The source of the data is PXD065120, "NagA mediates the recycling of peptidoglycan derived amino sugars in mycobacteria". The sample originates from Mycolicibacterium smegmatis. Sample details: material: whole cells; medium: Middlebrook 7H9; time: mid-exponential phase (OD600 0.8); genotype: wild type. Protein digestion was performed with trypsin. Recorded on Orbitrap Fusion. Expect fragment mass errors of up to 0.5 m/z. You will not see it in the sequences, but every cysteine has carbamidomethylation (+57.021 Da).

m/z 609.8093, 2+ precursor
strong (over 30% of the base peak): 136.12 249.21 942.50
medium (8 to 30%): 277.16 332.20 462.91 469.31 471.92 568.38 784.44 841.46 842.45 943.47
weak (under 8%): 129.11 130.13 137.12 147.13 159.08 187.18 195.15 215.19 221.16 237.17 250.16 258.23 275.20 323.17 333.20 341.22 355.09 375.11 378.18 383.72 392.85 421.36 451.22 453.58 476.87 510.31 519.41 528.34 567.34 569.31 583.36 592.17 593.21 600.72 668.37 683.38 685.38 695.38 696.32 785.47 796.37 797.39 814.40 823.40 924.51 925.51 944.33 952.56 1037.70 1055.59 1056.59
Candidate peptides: {"YLTGTDVHGQK": 0.99}
Modifications: none | Formula: C53H83N15O18 | Mass error: -0.0 ppm | Share of listed intensity explained: 61% | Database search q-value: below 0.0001 | Protein match: Methionine--tRNA ligase (metG, I7FSA8) | Organism: Mycolicibacterium smegmatis | Measured neutral mass: 1217.604 Da | Residues the ladder does not order: Y1-L2
Fragment annotation: y1 +K (147.13); y2 +Q (275.20); y3 +G (332.20); y4 +H (469.31); y5 +V (568.38); y6 +D (683.38); y7 +T (784.44); y8 +G (841.46); y8²⁺ (421.36); y9 +T (942.50); y9²⁺ (471.92); b2 +YL (277.16); b3 +T (378.18); y1-H2O (129.11); y2-NH3 (258.23); y4-H2O (451.22); y8-H2O (823.40); y9-H2O (924.51); y9-H2O²⁺ (462.91); a2 (249.21); y5 M+1 (569.31); y7 M+1 (785.47); y8 M+1 (842.45); y9 M+1 (943.47)